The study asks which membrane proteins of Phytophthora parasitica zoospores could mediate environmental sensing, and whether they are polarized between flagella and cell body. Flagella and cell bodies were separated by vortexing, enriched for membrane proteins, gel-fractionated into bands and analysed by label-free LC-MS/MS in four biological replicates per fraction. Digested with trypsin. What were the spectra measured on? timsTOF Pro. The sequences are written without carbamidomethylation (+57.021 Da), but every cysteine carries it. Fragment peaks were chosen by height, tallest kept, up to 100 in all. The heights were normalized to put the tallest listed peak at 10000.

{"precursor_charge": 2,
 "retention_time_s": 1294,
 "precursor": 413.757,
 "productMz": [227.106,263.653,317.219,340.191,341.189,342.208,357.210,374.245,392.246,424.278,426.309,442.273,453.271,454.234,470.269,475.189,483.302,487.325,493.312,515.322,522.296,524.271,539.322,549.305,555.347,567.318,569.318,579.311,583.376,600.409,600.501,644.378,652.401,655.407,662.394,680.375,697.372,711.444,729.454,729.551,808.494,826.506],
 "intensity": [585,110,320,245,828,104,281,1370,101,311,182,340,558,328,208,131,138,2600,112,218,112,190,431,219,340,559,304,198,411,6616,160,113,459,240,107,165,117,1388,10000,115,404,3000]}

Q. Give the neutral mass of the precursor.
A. 825.499 Da [(m/z − 1.00728) × 2].

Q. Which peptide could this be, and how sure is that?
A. PEILGGLK (secure, 99%)

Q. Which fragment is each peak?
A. 729.45 [y7], 600.41 [y6], 826.51 [precursor], 487.33 [y5], 711.44 [y7-H2O], 374.25 [y4], 227.11 [b2], 567.32 [b6], 453.27 [b4], 539.32 [a6], 583.38 [y6-NH3], 317.22 [y3], 357.21 [y4-NH3], 340.19 [b3], 549.31 [b6-H2O], 662.39 [b7-H2O]

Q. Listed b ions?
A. b2, b3, b4 and b6.

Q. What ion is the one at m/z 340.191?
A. Ion: b3. m/z: 340.191. Corresponds to the first 3 residues (PEI), charge 1+.